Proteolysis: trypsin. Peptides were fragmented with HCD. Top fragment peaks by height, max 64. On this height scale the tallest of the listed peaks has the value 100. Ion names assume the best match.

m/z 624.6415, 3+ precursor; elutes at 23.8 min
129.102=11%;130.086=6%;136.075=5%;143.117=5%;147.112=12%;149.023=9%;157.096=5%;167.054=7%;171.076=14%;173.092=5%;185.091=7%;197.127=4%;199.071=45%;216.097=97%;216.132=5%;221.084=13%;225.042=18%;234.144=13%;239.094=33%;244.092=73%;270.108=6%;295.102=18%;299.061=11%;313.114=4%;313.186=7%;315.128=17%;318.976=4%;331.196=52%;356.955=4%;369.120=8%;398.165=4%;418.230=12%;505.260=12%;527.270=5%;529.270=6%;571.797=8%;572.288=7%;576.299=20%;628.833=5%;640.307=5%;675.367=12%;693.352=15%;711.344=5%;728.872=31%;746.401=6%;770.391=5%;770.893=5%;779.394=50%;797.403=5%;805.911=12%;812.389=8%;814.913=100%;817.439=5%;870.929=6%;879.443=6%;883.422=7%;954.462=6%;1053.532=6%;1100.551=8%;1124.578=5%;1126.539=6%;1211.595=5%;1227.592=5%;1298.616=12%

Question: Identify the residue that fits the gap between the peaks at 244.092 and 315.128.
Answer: The gap amounts to 71.036; the matching residue is alanine (A) at residue mass 71.037.

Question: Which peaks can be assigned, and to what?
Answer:
y(1) +K: 147.112
y(2) +S: 234.144
y(3) +P: 331.196
y(4) +S: 418.230
y(5) +S: 505.260
y(6) +A: 576.299
y(7) +V: 675.367
y(8) +A: 746.401
y(9) +A: 817.439
y(12) +PGE: 1100.551
y(13)++ +R: 628.833
y(14)++ +E: 693.352
y(15)++ +A: 728.872
y(16)++ +T: 779.394
y(17)++ +A: 814.913
y(18)++ +E: 879.443
b(2) +(cam)-GE: 244.092
b(3) +A: 315.128
y(1)-H2O: 129.102
y(1)-NH3: 130.086
y(2)-H2O: 216.132
y(3)-H2O: 313.186
y(3)-H2O++: 157.096
y(16)-H2O++: 770.391
y(17)-H2O++: 805.911
y(18)-NH3++: 870.929
b(4)-H2O: 398.165
a(2): 216.097
AT internal: 173.092
SP internal: 185.091
y(16)-H2O++ 13C: 770.893

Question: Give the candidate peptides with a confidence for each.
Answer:
1. (cam)-GEATAERPGEAAVASSPSK: 85%

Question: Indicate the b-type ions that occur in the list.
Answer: b2 and b3.

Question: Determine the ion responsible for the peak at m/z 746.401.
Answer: At m/z 746.401: y(8), corresponding to the last 8 residues (AVASSPSK), charge 1+.

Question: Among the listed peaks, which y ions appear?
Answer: y1, y2, y3, y4, y5, y6, y7, y8, y9, y12, y13, y14, y15, y16, y17 and y18.